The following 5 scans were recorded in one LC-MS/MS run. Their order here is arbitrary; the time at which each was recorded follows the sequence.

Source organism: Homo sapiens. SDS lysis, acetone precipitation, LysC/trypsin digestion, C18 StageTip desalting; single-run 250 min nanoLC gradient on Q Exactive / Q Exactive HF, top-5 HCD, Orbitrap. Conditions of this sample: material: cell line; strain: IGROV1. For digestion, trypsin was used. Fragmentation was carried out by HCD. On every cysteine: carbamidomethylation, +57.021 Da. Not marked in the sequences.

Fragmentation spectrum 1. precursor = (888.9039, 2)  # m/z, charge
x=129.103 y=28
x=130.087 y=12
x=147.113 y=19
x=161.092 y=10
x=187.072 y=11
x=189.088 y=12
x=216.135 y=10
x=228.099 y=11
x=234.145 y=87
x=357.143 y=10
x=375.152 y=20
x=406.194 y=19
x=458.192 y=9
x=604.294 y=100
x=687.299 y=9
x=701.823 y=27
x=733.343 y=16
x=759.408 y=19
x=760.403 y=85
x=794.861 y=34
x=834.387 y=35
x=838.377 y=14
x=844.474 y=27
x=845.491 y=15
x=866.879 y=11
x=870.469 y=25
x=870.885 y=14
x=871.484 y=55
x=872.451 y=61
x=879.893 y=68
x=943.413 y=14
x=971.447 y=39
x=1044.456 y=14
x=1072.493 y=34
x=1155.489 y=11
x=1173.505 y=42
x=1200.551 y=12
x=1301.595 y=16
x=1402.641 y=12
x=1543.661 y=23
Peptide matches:
- TSGETTQTHTEPTGDSK	almost certain
Peak identities:
x=129.103 y=28 "y1-H2O+"
x=130.087 y=12 "y1-NH3+"
x=147.113 y=19 "y1+"
x=161.092 y=10 "a2+"
x=187.072 y=11 "int(GE)"
x=189.088 y=12 "b2+"
x=216.135 y=10 "y2-H2O+"
x=228.099 y=11 "b3-H2O+"
x=234.145 y=87 "y2+"
x=357.143 y=10 "b4-H2O+"
x=375.152 y=20 "b4+"
x=406.194 y=19 "y4+"
x=458.192 y=9 "b5-H2O+"
x=604.294 y=100 "y6+"
x=687.299 y=9 "b7-H2O+"
x=701.823 y=27 "y13++"
x=733.343 y=16 "y7+"
x=759.408 y=19 "n/a"
x=760.403 y=85 "n/a"
x=794.861 y=34 "y15++"
x=834.387 y=35 "y8+"
x=838.377 y=14 "y16++"
x=844.474 y=27 "n/a"
x=845.491 y=15 "n/a"
x=866.879 y=11 "n/a"
x=870.469 y=25 "n/a"
x=870.885 y=14 "n/a"
x=871.484 y=55 "n/a"
x=872.451 y=61 "n/a"
x=879.893 y=68 "precursor-H2O++"
x=943.413 y=14 "b9+"
x=971.447 y=39 "y9+"
x=1044.456 y=14 "b10+"
x=1072.493 y=34 "y10+"
x=1155.489 y=11 "b11-H2O+"
x=1173.505 y=42 "b11+"
x=1200.551 y=12 "y11+"
x=1301.595 y=16 "y12+"
x=1402.641 y=12 "y13+"
x=1543.661 y=23 "b15+"
RT: 18.2 min

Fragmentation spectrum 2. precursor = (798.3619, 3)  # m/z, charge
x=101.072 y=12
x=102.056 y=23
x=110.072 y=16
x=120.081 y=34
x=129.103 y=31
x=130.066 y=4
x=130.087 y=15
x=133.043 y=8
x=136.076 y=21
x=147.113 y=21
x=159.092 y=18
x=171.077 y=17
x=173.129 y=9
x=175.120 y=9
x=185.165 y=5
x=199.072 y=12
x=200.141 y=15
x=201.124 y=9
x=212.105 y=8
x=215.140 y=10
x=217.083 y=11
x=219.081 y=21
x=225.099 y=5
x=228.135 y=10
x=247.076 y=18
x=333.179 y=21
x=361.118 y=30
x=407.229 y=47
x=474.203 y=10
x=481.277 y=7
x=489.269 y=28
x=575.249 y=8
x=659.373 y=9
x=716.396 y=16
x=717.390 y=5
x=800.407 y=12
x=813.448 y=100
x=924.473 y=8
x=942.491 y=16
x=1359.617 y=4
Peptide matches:
- DMNLTGCLESGGSEEPGGIGVGEK	almost certain
Peak identities:
x=101.072 y=12 "n/a"
x=102.056 y=23 "E immonium"
x=110.072 y=16 "n/a"
x=120.081 y=34 "n/a"
x=129.103 y=31 "y1-H2O+"
x=130.066 y=4 "n/a"
x=130.087 y=15 "y1-NH3+"
x=133.043 y=8 "C(cam) immonium"
x=136.076 y=21 "n/a"
x=147.113 y=21 "y1+"
x=159.092 y=18 "n/a"
x=171.077 y=17 "n/a"
x=173.129 y=9 "n/a"
x=175.120 y=9 "n/a"
x=185.165 y=5 "n/a"
x=199.072 y=12 "int(ES-H2O)"
x=200.141 y=15 "int(NL-CO)"
x=201.124 y=9 "n/a"
x=212.105 y=8 "int(PGG)"
x=215.140 y=10 "int(LT)"
x=217.083 y=11 "int(ES)"
x=219.081 y=21 "a2+"
x=225.099 y=5 "n/a"
x=228.135 y=10 "int(NL)"
x=247.076 y=18 "b2+"
x=333.179 y=21 "y3+"
x=361.118 y=30 "b3+"
x=407.229 y=47 "y9++"
x=474.203 y=10 "b4+"
x=481.277 y=7 "int(PGGIGV)"
x=489.269 y=28 "y5+"
x=575.249 y=8 "b5+"
x=659.373 y=9 "y7+"
x=716.396 y=16 "y8+"
x=717.390 y=5 "n/a"
x=800.407 y=12 "n/a"
x=813.448 y=100 "y9+"
x=924.473 y=8 "n/a"
x=942.491 y=16 "y10+"
x=1359.617 y=4 "n/a"
RT: 165.1 min

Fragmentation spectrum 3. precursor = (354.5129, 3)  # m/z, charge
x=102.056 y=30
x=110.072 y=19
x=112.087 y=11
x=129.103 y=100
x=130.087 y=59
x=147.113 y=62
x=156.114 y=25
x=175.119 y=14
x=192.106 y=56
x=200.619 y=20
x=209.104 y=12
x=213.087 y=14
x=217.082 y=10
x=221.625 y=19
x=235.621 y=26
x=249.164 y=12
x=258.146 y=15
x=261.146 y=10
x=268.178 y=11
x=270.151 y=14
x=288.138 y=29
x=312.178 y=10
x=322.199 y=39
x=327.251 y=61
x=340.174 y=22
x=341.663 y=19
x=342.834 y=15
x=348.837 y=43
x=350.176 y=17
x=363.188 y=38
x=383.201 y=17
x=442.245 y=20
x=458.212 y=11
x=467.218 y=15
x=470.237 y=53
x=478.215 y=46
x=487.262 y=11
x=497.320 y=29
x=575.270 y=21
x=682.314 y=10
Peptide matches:
- KRDSPDSEK	almost certain
Peak identities:
x=102.056 y=30 "E immonium"
x=110.072 y=19 "n/a"
x=112.087 y=11 "R-NH3 immonium"
x=129.103 y=100 "y1-H2O+"
x=130.087 y=59 "y1-NH3+"
x=147.113 y=62 "y1+"
x=156.114 y=25 "n/a"
x=175.119 y=14 "n/a"
x=192.106 y=56 "b3-NH3++"
x=200.619 y=20 "b3++"
x=209.104 y=12 "n/a"
x=213.087 y=14 "int(PD)"
x=217.082 y=10 "int(SE)"
x=221.625 y=19 "n/a"
x=235.621 y=26 "b4-NH3++"
x=249.164 y=12 "n/a"
x=258.146 y=15 "y2-H2O+"
x=261.146 y=10 "n/a"
x=268.178 y=11 "b2-NH3+"
x=270.151 y=14 "n/a"
x=288.138 y=29 "y5++"
x=312.178 y=10 "n/a"
x=322.199 y=39 "n/a"
x=327.251 y=61 "n/a"
x=340.174 y=22 "n/a"
x=341.663 y=19 "b6-NH3++"
x=342.834 y=15 "n/a"
x=348.837 y=43 "precursor-NH3+++"
x=350.176 y=17 "b6++"
x=363.188 y=38 "y3+"
x=383.201 y=17 "b3-NH3+"
x=442.245 y=20 "n/a"
x=458.212 y=11 "b8++"
x=467.218 y=15 "y8++"
x=470.237 y=53 "b4-NH3+"
x=478.215 y=46 "y4+"
x=487.262 y=11 "b4+"
x=497.320 y=29 "n/a"
x=575.270 y=21 "y5+"
x=682.314 y=10 "b6-NH3+"
RT: 8.2 min

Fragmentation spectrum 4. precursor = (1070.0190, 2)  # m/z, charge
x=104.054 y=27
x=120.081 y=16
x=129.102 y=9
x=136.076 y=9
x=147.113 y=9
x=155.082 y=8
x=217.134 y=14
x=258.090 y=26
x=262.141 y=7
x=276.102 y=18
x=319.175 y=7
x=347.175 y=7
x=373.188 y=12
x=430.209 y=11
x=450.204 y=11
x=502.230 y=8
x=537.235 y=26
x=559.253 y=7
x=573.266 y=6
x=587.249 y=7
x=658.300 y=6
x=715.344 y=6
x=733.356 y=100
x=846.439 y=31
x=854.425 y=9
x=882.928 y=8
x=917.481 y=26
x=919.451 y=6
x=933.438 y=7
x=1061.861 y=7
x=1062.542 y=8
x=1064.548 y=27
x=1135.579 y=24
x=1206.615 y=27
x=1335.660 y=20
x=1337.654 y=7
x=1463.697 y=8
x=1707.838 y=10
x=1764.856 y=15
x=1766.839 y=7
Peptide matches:
- GSMVGPFQEAAFALPVSGMDK	almost certain
Peak identities:
x=104.054 y=27 "M immonium"
x=120.081 y=16 "F immonium"
x=129.102 y=9 "y1-H2O+"
x=136.076 y=9 "n/a"
x=147.113 y=9 "y1+"
x=155.082 y=8 "int(GP)"
x=217.134 y=14 "n/a"
x=258.090 y=26 "b3-H2O+"
x=262.141 y=7 "y2+"
x=276.102 y=18 "b3+"
x=319.175 y=7 "n/a"
x=347.175 y=7 "n/a"
x=373.188 y=12 "int(PFQ)"
x=430.209 y=11 "int(GPFQ)"
x=450.204 y=11 "y4+"
x=502.230 y=8 "int(PFQE)"
x=537.235 y=26 "y5+"
x=559.253 y=7 "n/a"
x=573.266 y=6 "int(PFQEA)"
x=587.249 y=7 "int(PVSGMD)"
x=658.300 y=6 "b7-H2O+"
x=715.344 y=6 "y7-H2O+"
x=733.356 y=100 "y7+"
x=846.439 y=31 "y8+"
x=854.425 y=9 "y16++"
x=882.928 y=8 "y17++"
x=917.481 y=26 "y9+"
x=919.451 y=6 "n/a"
x=933.438 y=7 "n/a"
x=1061.861 y=7 "n/a"
x=1062.542 y=8 "n/a"
x=1064.548 y=27 "y10+"
x=1135.579 y=24 "y11+"
x=1206.615 y=27 "y12+"
x=1335.660 y=20 "y13+"
x=1337.654 y=7 "n/a"
x=1463.697 y=8 "n/a"
x=1707.838 y=10 "y16+"
x=1764.856 y=15 "y17+"
x=1766.839 y=7 "n/a"
RT: 229.4 min

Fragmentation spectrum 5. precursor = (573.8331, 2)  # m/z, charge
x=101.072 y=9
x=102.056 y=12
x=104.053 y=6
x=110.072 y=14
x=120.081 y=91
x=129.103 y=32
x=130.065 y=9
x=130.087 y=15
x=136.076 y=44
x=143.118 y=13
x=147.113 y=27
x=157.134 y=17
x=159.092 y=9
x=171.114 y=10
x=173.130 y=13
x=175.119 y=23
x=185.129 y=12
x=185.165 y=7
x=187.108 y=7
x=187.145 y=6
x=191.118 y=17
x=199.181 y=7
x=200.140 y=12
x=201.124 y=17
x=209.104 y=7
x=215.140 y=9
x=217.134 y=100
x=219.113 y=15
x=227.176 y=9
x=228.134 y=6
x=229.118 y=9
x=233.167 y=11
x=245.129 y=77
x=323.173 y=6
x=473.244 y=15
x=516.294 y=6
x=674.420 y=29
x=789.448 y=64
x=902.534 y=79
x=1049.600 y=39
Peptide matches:
- PFIDVSVITR	almost certain
Peak identities:
x=101.072 y=9 "n/a"
x=102.056 y=12 "n/a"
x=104.053 y=6 "n/a"
x=110.072 y=14 "n/a"
x=120.081 y=91 "F immonium"
x=129.103 y=32 "n/a"
x=130.065 y=9 "n/a"
x=130.087 y=15 "n/a"
x=136.076 y=44 "n/a"
x=143.118 y=13 "n/a"
x=147.113 y=27 "n/a"
x=157.134 y=17 "n/a"
x=159.092 y=9 "n/a"
x=171.114 y=10 "n/a"
x=173.130 y=13 "n/a"
x=175.119 y=23 "y1+"
x=185.129 y=12 "n/a"
x=185.165 y=7 "n/a"
x=187.108 y=7 "int(VS)"
x=187.145 y=6 "int(IT-CO)"
x=191.118 y=17 "n/a"
x=199.181 y=7 "n/a"
x=200.140 y=12 "n/a"
x=201.124 y=17 "int(ID-CO)"
x=209.104 y=7 "n/a"
x=215.140 y=9 "int(IT)"
x=217.134 y=100 "a2+"
x=219.113 y=15 "n/a"
x=227.176 y=9 "n/a"
x=228.134 y=6 "n/a"
x=229.118 y=9 "int(ID)"
x=233.167 y=11 "n/a"
x=245.129 y=77 "b2+"
x=323.173 y=6 "n/a"
x=473.244 y=15 "b4+"
x=516.294 y=6 "y9-H2O++"
x=674.420 y=29 "y6+"
x=789.448 y=64 "y7+"
x=902.534 y=79 "y8+"
x=1049.600 y=39 "y9+"
RT: 183.9 min